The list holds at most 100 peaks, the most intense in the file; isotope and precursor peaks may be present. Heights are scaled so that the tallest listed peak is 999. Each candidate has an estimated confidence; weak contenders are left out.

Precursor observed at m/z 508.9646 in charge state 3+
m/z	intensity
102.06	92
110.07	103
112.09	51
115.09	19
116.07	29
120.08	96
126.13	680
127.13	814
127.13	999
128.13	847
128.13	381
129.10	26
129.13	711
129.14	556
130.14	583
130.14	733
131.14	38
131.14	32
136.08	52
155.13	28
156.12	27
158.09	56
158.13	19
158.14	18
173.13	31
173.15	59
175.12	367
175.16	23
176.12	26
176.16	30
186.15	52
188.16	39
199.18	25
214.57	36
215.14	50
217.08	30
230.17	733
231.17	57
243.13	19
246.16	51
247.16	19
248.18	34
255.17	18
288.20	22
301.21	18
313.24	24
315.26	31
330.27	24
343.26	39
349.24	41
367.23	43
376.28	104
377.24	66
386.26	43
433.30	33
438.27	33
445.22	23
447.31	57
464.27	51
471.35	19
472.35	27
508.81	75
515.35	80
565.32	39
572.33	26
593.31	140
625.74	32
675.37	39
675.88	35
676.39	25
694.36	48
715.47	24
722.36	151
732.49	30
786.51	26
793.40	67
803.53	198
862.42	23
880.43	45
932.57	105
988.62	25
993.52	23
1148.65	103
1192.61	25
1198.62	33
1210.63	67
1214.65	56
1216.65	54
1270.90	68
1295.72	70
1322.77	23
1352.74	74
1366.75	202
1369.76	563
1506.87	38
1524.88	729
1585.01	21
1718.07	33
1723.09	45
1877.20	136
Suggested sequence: [TMT6plex]-FSEEASLK[TMT6plex]R (prob. 0.99)
Calculated mass: 1523.8713 Da | Error: +0.4 ppm | Share of listed intensity explained: 76% | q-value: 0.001 | From protein: B-cell lymphoma 6 protein (BCL6, P41182) | Location: 527-535 | Observed mass: 1523.872 Da | Order not shown by the fragments: L7-K8
Ions assigned: y1 175.12 | y4 732.49 | y5 803.53 | y6 932.57 | y8 1148.65 | b1 377.24 | b2 464.27 | b3 593.31 | b4 722.36 | b5 793.40 | b6 880.43 | y1-NH3 158.09 | y2-NH3 515.35 | y4-NH3 715.47 | y5-NH3 786.51 | b6-H2O 862.42 | a1 349.24 | a3 565.32 | a4 694.36 | parent 1524.88 | imm. E 102.06 | imm. R-NH3 112.09 | imm. F 120.08 | intact tag 230.17 | tag reporter 126.13 | tag reporter 127.13 | tag reporter 127.13 | tag reporter 128.13 | tag reporter 128.13 | tag reporter 129.13 | tag reporter 129.14 | tag reporter 130.14 | tag reporter 130.14 | tag reporter 131.14 | tag reporter 131.14 | y1 isotope 176.12 | intact tag isotope 231.17

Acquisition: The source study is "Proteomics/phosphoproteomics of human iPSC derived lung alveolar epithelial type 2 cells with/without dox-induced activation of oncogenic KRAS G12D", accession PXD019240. Taxonomy: Homo sapiens. Experimental condition: strain: iPSC line with NKX2-1 GFP and SFTPC tdTomato reporters; material: iPSC-derived alveolar epithelial type 2 cells; genotype: doxycycline-inducible KRAS G12D in AAVS1; extract: whole proteome; tmt mix: doxycycline vs vehicle. Digested with trypsin. Acquisition was done on Q Exactive HF-X. Fragment m/z values are singly charged equivalents where a charge could be assigned, and as recorded otherwise.